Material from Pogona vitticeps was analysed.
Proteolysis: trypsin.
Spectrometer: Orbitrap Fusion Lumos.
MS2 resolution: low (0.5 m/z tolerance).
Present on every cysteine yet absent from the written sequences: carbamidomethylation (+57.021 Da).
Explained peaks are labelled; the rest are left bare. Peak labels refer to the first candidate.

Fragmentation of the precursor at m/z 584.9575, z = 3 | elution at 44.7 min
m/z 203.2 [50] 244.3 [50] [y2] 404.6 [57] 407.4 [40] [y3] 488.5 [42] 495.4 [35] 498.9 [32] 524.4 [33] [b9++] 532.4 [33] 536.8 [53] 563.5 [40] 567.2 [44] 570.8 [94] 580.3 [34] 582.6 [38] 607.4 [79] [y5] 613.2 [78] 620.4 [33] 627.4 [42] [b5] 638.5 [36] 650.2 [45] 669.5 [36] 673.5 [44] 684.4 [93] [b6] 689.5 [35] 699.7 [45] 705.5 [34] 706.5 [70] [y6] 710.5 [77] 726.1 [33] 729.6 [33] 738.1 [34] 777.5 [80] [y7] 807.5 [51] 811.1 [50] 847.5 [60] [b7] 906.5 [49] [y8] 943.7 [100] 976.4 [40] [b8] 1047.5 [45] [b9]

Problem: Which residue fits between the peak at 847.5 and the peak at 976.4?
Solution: The spacing of 128.9 matches glutamate (E), whose residue mass is 129.0.

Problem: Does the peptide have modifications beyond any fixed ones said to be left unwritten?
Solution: Yes - oxidation on M1.

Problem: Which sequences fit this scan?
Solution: M(+15.99)RPPEGYEAVTVYPK
Match probability: 99%

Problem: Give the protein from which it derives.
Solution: PDZ and LIM domain protein 3 (PDLIM3, A0A6J0UD35), residues 348 to 362.

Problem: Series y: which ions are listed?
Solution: y2, y3, y5, y6, y7 and y8.